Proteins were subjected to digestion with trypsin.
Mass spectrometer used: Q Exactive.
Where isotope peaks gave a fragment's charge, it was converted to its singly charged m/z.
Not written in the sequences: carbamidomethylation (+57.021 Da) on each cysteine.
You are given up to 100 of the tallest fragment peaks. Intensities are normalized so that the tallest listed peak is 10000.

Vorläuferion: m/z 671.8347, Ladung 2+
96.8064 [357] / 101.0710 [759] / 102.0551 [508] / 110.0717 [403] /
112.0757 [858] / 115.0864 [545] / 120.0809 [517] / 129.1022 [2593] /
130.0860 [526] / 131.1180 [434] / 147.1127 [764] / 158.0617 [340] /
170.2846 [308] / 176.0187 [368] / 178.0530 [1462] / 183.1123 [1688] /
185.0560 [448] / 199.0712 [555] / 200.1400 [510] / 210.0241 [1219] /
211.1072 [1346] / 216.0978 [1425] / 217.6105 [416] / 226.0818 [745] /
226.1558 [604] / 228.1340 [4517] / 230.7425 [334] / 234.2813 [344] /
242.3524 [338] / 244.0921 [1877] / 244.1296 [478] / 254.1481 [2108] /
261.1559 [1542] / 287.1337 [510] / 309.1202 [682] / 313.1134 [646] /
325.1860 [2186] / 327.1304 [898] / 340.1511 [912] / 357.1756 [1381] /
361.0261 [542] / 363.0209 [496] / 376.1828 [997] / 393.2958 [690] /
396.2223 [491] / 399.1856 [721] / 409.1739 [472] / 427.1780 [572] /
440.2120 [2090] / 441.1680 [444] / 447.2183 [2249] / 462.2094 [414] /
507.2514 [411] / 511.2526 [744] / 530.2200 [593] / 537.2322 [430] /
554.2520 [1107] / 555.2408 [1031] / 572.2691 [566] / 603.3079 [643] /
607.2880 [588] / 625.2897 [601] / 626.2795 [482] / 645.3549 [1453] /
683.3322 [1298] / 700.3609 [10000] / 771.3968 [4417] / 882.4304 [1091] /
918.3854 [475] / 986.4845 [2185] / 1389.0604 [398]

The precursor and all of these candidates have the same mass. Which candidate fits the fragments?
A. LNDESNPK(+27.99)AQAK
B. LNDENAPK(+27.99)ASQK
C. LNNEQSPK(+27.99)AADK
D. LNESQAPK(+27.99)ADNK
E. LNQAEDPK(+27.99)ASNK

D
b and y ions matched to peaks: 2 for A, 2 for B, 2 for C, 11 for D and 3 for E.

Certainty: very likely, 90%
Ions assigned: 101.0710: imm. Q | 102.0551: imm. E | 129.1022: y1-H2O | 130.0860: y1-NH3 | 147.1127: y1 | 200.1400: a2 | 211.1072: b2-NH3 | 216.0978: internal SQ | 226.0818: internal NE-H2O | 226.1558: internal PK(+27.99)-CO | 228.1340: b2 | 244.0921: internal NE | 244.1296: y2-NH3 | 254.1481: internal PK(+27.99) | 261.1559: y2 | 287.1337: internal SQA | 325.1860: internal APK(+27.99) | 340.1511: b3-NH3 | 357.1756: b3 | 376.1828: y3 | 396.2223: internal APK(+27.99)A | 427.1780: b4-NH3 | 440.2120: b8-NH3++ | 447.2183: y4 | 554.2520: b5-H2O | 555.2408: b5-NH3 | 572.2691: b5 | 603.3079: y5 | 625.2897: b6-H2O | 626.2795: b6-NH3 | 683.3322: y6-NH3 | 700.3609: y6 | 771.3968: y7 | 882.4304: y8-NH3 | 986.4845: y9